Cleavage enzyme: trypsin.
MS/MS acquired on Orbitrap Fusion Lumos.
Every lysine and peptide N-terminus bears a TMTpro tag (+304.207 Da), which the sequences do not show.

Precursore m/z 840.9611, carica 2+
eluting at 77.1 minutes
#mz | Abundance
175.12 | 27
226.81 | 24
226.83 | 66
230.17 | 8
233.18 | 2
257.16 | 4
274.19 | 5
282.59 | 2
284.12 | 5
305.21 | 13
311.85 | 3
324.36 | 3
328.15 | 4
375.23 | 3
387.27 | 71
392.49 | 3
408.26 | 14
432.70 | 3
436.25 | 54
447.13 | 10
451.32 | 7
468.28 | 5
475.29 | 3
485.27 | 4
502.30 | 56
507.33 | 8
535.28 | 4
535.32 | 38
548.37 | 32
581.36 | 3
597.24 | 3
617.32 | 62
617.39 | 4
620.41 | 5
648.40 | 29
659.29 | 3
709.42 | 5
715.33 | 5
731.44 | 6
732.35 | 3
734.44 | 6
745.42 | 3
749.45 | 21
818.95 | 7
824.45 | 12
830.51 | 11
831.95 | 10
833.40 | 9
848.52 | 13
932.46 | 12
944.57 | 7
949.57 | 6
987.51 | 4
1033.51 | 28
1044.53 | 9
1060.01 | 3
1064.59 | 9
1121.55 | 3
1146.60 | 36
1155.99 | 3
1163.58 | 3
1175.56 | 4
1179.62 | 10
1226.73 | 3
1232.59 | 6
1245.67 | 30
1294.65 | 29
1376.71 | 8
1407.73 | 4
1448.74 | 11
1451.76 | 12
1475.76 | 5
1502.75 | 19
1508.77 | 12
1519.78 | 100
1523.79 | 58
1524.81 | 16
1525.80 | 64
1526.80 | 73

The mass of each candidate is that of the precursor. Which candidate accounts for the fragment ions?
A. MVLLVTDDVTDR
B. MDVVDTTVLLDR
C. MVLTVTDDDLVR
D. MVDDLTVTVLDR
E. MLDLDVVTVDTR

C

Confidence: 99%
Ion assignments:
m/z 175.12: y1
m/z 274.19: y2
m/z 387.27: y3
m/z 502.30: y4
m/z 617.32: y5
m/z 732.35: y6
m/z 833.40: y7
m/z 932.46: y8
m/z 1033.51: y9
m/z 1146.60: y10
m/z 1245.67: y11
m/z 436.25: b1
m/z 535.32: b2
m/z 648.40: b3
m/z 749.45: b4
m/z 848.52: b5
m/z 949.57: b6
m/z 1064.59: b7
m/z 1179.62: b8
m/z 1294.65: b9
m/z 1407.73: b10
m/z 257.16: y2-NH3
m/z 485.27: y4-NH3
m/z 715.33: y6-NH3
m/z 731.44: b4-H2O
m/z 830.51: b5-H2O
m/z 408.26: a1
m/z 507.33: a2
m/z 620.41: a3
m/z 831.95: prec-H2O²⁺
m/z 447.13: internal TDDD
m/z 305.21: whole tag